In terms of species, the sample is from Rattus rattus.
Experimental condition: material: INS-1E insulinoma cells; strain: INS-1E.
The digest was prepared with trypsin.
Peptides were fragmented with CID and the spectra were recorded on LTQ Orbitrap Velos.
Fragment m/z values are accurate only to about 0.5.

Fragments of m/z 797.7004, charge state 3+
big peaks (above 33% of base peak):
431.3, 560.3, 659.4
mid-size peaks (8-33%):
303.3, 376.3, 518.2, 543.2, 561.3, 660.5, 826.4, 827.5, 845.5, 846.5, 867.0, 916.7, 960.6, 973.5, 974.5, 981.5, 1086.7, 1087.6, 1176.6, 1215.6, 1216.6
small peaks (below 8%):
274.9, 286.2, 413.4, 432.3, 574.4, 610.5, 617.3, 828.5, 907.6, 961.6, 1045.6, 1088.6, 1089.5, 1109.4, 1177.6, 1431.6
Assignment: [iTRAQ8plex]-ASM[Oxidation]SEFLESEDGEVEQQR
Confidence in the match: 99%
Modifications: an iTRAQ 8-plex tag on the N-terminus and oxidation on M3 | Precursor mass error: -2.4 ppm | Intensity explained: 86% | Bonds covered: 12 of 17 | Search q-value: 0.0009 | Precursor neutral mass: 2390.079 Da
What each peak is: 286.2 is y2-NH3 | 303.3 is y2 | 376.3 is b1 | 413.4 is y3-H2O | 431.3 is y3 | 432.3 is y3 isotope | 543.2 is y4-NH3 | 560.3 is y4 | 561.3 is y4 isotope | 610.5 is b3 | 659.4 is y5 | 660.5 is y5 isotope | 826.4 is b5 | 827.5 is b5 isotope | 845.5 is y7 | 867.0 is b13 2+ | 907.6 is b14-H2O 2+ | 916.7 is b14 2+ | 960.6 is y8 | 961.6 is y8 isotope | 973.5 is b6 | 974.5 is b6 isotope | 1086.7 is b7 | 1087.6 is b7 isotope | 1176.6 is y10 | 1177.6 is y10 isotope | 1215.6 is b8 | 1216.6 is b8 isotope | 1431.6 is b10